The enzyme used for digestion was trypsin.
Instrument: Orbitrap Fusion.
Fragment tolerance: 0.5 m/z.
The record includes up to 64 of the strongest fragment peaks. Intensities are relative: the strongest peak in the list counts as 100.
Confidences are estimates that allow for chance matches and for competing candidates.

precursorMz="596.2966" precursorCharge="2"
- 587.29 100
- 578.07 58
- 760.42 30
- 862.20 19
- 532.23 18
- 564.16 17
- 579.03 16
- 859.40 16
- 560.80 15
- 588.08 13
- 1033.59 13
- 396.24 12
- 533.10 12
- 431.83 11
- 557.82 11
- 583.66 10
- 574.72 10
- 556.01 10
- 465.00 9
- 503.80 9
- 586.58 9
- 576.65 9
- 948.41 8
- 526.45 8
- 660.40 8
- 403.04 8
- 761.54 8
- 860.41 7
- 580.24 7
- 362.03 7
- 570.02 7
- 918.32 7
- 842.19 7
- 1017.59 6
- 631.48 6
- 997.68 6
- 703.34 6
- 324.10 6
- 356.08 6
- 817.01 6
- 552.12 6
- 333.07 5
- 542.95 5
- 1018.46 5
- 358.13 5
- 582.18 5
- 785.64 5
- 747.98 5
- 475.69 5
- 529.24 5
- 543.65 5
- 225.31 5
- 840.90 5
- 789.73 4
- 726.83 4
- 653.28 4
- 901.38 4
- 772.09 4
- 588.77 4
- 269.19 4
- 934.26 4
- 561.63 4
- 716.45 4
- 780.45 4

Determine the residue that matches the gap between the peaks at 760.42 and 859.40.
Gap of 98.98 observed, consistent with residue mass 99.07 for valine (V).

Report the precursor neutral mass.
(m/z − 1.00728) × 2 = 1190.579 Da.

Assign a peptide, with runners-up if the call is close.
{"SASSVEVEEVR": "99%"}

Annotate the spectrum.
532.23 y4 | 760.42 y6 | 859.40 y7 | 1033.59 y9 | 333.07 b4 | 660.40 b7 | 918.32 b9 | 1017.59 b10 | 587.29 prec-18^2+ | 761.54 y6 13C | 860.41 y7 13C

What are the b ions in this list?
b4, b7, b9 and b10.

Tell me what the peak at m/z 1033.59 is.
You are looking at y9 at m/z 1033.59, which corresponds to the last 9 residues (SSVEVEEVR), charge 1+.

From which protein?
Rieske domain-containing protein (KP509_16G079700, A0A8T2T092), residues 221 to 231.